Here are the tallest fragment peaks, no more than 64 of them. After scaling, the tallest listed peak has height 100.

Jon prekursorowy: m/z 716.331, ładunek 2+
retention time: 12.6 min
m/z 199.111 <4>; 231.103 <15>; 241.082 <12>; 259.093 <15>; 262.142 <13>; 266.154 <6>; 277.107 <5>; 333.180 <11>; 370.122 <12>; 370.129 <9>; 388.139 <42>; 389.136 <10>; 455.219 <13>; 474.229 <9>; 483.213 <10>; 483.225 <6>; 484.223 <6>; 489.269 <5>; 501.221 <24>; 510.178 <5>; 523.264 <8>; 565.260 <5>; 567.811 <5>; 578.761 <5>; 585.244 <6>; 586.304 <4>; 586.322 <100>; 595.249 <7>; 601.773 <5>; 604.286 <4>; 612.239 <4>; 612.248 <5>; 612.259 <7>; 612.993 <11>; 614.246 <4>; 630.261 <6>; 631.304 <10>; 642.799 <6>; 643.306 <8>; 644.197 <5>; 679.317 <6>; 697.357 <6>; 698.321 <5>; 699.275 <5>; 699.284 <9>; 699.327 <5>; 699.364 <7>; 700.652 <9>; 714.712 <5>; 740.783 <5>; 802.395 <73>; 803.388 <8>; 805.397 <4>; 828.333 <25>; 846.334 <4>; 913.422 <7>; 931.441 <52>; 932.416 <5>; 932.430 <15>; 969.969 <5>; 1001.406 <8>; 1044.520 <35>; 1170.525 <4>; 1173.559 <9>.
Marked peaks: y2 +KD = 262.142 | y3 +A = 333.180 | y5 +GV = 489.269 | y6 +P = 586.322 | y8 +SE = 802.395 | y9 +E = 931.441 | y10 +L = 1044.520 | y11 +E = 1173.559 | b2 +EE = 259.093 | b3 +E = 388.139 | b4 +L = 501.221 | b5 +E = 630.261 | b7 +SE = 846.334 | b11 = 1170.525 | y7-H2O = 697.357 | y9-H2O = 913.422 | y11-NH3++ = 578.761 | y12-H2O++ = 642.799 | b2-H2O = 241.082 | b3-H2O = 370.122 | b4-H2O = 483.213 | b5-H2O = 612.248 | b6-H2O = 699.284 | b7-H2O = 828.333 | y12-H2O++ isotope = 643.306
Proposed sequence: EEELESEPGVAKD
How sure: confident
PTMs: none
Molecular formula: C59H94N14O27
Monoisotopic mass: 1430.6413 Da
Cleavages seen: 8 of 12
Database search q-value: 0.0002
Organism: Mus musculus
Observed mass: 1430.647 Da
Stretches of unproven order: S6-E7, G9-V10, K12-D13

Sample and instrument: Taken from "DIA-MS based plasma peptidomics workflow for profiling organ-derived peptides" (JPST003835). Species: Mus musculus. Sample details: material: liver; extract: endogenous peptide extract. No protease step here; the peptides were measured undigested. Instrument of acquisition: timsTOF HT.